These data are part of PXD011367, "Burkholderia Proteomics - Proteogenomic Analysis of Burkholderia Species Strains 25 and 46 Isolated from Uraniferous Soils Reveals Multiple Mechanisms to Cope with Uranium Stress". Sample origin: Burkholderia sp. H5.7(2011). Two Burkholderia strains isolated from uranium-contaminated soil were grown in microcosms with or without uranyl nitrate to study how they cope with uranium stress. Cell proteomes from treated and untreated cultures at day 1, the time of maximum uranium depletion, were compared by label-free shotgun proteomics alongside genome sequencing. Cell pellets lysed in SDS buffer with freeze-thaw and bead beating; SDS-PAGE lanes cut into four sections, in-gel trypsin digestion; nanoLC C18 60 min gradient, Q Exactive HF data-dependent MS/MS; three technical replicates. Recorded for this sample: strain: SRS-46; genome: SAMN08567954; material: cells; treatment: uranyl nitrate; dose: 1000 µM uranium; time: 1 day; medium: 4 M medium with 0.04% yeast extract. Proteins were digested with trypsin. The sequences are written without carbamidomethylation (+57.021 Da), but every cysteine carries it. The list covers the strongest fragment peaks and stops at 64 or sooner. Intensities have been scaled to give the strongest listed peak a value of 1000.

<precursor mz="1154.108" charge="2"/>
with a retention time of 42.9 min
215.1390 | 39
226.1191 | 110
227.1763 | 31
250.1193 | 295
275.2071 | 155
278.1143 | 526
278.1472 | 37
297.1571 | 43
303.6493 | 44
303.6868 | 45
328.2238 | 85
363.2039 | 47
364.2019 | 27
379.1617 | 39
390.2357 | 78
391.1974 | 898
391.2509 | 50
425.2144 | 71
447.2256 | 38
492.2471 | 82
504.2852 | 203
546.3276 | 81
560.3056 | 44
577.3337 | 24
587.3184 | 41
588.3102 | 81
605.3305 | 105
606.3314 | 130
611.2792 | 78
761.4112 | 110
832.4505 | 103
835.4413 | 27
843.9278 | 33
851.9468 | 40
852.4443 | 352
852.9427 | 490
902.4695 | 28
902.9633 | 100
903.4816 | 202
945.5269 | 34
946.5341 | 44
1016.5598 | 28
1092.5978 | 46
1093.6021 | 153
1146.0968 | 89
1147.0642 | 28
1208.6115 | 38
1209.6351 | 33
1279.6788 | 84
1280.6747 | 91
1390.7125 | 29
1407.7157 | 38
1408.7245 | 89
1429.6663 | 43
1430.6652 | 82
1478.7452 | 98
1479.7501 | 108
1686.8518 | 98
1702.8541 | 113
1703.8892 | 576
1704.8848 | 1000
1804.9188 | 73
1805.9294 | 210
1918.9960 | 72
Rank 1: NYLLTPQAQADFLASQGVDKK
Chance of being right: 99%
Close rivals: none
Theoretical neutral mass: 2306.1907 Da
Intensity explained: 40%
Measured neutral mass: 2306.201 Da
Explained peaks: 250.1193: a_2 | 275.2071: y_2 | 278.1143: b_2 | 297.1571: internal-PQA | 328.2238: internal-LLT | 363.2039: a_3 | 390.2357: y_3 | 391.1974: b_3 | 425.2144: internal-PQAQ | 447.2256: internal-ADFL | 504.2852: b_4 | 546.3276: y_5 | 577.3337: a_5 | 587.3184: b_5-H2O | 588.3102: b_5-NH3 | 605.3305: b_5 | 611.2792: internal-PQAQAD | 761.4112: y_7 | 832.4505: y_8 | 851.9468: y_16++ | 902.4695: y_17++ | 945.5269: y_9 | 1092.5978: y_10 | 1702.8541: y_16